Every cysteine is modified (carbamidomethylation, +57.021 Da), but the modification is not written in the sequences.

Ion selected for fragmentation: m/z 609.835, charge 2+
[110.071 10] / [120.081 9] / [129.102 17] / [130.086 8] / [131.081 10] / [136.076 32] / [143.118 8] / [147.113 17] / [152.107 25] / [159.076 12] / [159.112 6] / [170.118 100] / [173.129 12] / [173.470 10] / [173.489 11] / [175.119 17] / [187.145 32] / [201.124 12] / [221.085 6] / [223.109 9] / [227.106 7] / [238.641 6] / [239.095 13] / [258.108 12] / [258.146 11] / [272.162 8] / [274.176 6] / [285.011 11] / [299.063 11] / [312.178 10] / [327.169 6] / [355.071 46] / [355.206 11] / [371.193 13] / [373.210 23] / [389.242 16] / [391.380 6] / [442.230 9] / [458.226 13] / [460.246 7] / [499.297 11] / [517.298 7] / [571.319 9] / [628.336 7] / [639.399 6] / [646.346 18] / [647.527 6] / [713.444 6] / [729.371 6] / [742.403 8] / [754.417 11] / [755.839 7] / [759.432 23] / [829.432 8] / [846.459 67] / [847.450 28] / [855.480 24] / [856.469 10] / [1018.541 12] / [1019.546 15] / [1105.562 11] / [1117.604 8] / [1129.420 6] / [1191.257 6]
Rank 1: TGK(hib)SIEQLEK - probable
Share of listed intensity explained: 34%; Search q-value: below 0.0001; Protein match: Glycerol-3-phosphate dehydrogenase [NAD(+)], cytoplasmic (Gpd1, P13707); Order not shown by the fragments: L8-E9
Peak identities:
mz,ion
846.459,y7
759.432,y6
373.210,b3
646.346,y5
129.102,y1-H2O
147.113,y1
389.242,y3
458.226,int(SIEQ)
371.193,int(IEQ)
159.076,b2
499.297,y4-H2O
258.146,y2-H2O
131.081,a2
442.230,b4-H2O
1117.604,y9
742.403,y6-NH3
829.432,y7-NH3
130.086,y1-NH3
628.336,y5-H2O
517.298,y4
460.246,b4

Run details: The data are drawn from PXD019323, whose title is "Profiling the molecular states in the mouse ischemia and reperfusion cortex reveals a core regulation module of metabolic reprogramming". Origin (species): Mus musculus. The study examines how lactate accumulating during the ischemia stage of ischemic stroke affects brain injury through protein lysine lactylation. Label-free proteome and lactylproteome profiling compared mouse ischemic cortex from sham mice, mice after 6 h ischemia, and mice after 1.5 h ischemia plus 24 h reperfusion, with three replicates per group. Protein digestion was performed with trypsin. Mass spectrometer: Q Exactive Plus. Fragmentation method: HCD.